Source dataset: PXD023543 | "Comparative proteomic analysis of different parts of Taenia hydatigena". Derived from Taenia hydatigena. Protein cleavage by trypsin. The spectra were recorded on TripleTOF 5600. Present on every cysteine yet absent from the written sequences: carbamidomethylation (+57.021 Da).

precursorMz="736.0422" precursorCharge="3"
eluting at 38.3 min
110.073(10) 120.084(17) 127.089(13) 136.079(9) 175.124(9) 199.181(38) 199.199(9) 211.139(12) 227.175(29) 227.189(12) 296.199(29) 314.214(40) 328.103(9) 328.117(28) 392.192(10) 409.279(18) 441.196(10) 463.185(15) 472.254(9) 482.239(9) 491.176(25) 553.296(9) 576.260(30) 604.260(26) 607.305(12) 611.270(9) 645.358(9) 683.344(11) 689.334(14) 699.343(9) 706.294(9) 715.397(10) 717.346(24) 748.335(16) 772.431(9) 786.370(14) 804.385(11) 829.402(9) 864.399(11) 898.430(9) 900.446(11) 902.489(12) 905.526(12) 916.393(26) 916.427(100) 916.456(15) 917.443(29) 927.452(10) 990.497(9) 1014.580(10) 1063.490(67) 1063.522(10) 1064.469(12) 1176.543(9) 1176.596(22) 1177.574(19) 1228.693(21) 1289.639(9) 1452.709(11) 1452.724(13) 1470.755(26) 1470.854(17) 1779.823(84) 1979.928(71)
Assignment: ILSLPDDYLLFPAHEYSGR (99%)
PTMs: none | Monoisotopic mass: 2205.1106 Da | Error: -2.6 ppm | Cleavages seen: 10 of 18 | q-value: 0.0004 | Order not fixed by the main ion series: S3-L4, P5-D7, P12-A13, Y16-R19
Fragment ions:
m/z 110.07: immonium H
m/z 199.18: a2
m/z 227.18: b2
m/z 296.20: b3-H2O
m/z 409.28: b4-H2O
m/z 441.20: int(LPDD)
m/z 482.24: y4
m/z 491.18: int(PDDY)
m/z 604.26: int(PDDYL)
m/z 611.27: y5
m/z 717.35: int(PDDYLL)
m/z 748.34: y6
m/z 898.43: y8-H2O
m/z 916.43: y8
m/z 917.44: b8
m/z 990.50: y17(2+)
m/z 1063.49: y9
m/z 1176.60: y10
m/z 1289.64: y11
m/z 1452.72: y12
m/z 1779.82: y15
m/z 1979.93: y17